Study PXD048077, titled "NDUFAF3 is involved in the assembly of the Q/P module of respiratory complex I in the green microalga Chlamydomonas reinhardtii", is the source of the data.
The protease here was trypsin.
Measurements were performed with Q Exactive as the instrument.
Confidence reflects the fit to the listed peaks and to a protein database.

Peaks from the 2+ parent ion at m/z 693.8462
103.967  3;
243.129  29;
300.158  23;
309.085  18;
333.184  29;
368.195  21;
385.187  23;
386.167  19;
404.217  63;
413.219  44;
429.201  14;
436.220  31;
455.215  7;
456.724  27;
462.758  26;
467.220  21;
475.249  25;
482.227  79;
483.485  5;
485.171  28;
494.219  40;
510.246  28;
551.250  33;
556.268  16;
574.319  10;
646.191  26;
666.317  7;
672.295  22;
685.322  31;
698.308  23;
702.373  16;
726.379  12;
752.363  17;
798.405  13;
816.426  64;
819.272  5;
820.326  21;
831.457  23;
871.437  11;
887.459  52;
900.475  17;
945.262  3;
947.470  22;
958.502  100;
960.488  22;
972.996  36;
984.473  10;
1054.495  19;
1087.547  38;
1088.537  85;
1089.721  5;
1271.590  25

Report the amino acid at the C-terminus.
It is lysine (K).

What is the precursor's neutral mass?
By the relation M = (m/z − 1.00728) × 2, M is 1385.678 Da.

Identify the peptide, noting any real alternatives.
EGLEAANQVAAEGK
Certainty: firm, 99%

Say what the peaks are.
300.158 = b3, 385.187 = AANQ internal, 386.167 = EAAN internal, 404.217 = y4, 413.219 = ANQV internal, 429.201 = b4, 475.249 = y5, 482.227 = b5-H2O, 574.319 = y6, 685.322 = b7, 816.426 = y8, 887.459 = y9, 958.502 = y10, 1087.547 = y11

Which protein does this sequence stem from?
Uncharacterized protein (CHLRE_10g444800v5, A8IHW6), residues 65 to 78.

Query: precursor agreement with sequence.
The computed m/z is 693.8466; the error is therefore -0.6 ppm.

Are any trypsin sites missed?
No.